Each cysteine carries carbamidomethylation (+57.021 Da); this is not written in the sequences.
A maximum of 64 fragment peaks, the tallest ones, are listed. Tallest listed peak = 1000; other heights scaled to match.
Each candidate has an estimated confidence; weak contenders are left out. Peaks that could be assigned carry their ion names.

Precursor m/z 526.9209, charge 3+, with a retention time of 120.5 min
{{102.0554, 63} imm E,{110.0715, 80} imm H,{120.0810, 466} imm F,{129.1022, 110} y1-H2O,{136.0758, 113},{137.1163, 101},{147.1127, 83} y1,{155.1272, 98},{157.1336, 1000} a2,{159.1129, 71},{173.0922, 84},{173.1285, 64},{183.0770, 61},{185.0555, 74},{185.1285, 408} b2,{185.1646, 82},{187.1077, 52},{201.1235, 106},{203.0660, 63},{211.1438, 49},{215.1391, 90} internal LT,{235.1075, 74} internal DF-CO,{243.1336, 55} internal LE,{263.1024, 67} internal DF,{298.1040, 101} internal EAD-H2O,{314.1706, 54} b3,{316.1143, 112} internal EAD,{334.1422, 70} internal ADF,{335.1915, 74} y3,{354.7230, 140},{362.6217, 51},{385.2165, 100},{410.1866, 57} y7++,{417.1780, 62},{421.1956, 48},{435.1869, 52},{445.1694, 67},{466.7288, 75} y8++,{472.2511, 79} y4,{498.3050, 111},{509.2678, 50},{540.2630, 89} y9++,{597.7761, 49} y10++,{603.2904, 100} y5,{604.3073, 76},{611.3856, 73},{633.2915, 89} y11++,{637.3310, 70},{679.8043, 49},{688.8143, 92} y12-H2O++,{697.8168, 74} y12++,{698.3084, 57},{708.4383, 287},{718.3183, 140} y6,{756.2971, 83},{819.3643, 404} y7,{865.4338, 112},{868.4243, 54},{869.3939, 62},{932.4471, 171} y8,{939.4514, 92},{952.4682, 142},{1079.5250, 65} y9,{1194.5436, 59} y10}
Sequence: ALEADFLTN(deam)MHTSK (confident)
Calculated mass: 1577.7396 Da
Share of listed intensity explained: 61%
Bonds covered: 11 of 13
Source protein: Neurotensin/neuromedin N (NTS, P30990)
Neutral mass: 1577.741 Da

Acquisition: The material is from Homo sapiens. For digestion, trypsin was used. Method used for fragmentation: HCD.